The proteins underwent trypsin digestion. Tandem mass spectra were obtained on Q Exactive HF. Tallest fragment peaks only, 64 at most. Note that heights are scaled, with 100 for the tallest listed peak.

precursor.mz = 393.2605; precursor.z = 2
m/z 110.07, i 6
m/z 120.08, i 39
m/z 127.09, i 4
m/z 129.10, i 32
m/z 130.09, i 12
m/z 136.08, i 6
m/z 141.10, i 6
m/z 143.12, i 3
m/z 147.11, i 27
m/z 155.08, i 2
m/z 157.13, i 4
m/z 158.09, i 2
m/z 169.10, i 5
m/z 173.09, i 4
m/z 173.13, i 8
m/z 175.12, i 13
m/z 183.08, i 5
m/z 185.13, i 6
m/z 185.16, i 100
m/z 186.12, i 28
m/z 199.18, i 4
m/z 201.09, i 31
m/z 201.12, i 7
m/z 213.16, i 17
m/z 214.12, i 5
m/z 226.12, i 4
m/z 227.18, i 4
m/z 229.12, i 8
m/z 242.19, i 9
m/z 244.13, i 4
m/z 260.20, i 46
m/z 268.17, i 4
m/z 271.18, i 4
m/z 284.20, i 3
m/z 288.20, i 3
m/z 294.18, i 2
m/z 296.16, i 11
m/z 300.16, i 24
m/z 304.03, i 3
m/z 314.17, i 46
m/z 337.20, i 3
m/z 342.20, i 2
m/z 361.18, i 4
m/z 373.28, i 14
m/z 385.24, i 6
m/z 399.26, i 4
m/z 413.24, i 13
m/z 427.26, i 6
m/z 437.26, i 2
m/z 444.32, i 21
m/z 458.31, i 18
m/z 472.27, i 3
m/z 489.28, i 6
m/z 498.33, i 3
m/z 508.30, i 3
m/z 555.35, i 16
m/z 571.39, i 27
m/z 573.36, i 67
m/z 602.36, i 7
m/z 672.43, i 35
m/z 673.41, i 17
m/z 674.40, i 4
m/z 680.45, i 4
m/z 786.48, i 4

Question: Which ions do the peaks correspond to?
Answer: 147.11 [y1 +K] | 260.20 [y2 +L] | 373.28 [y3 +L] | 444.32 [y4 +A] | 573.36 [y5 +E] | 672.43 [y6 +V] | 213.16 [b2 +LV] | 342.20 [b3 +E] | 413.24 [b4 +A] | 129.10 [y1-H2O] | 130.09 [y1-NH3] | 242.19 [y2-H2O] | 555.35 [y5-H2O] | 185.16 [a2] | 385.24 [a4] | 157.13 [internal AL-CO] | 173.09 [internal EA-CO] | 183.08 [internal EA-H2O] | 185.13 [internal AL] | 199.18 [internal LL-CO] | 201.09 [internal EA] | 227.18 [internal LL] | 229.12 [internal VE] | 296.16 [internal EAL-H2O] | 300.16 [internal VEA] | 314.17 [internal EAL] | 427.26 [internal EALL]

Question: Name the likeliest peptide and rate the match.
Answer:
  LVEALLK	99%

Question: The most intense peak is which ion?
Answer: The peak at m/z 185.16 comes from a2, that is, the first 2 residues (LV), charge 1+, minus CO.

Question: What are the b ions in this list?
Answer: b2, b3 and b4.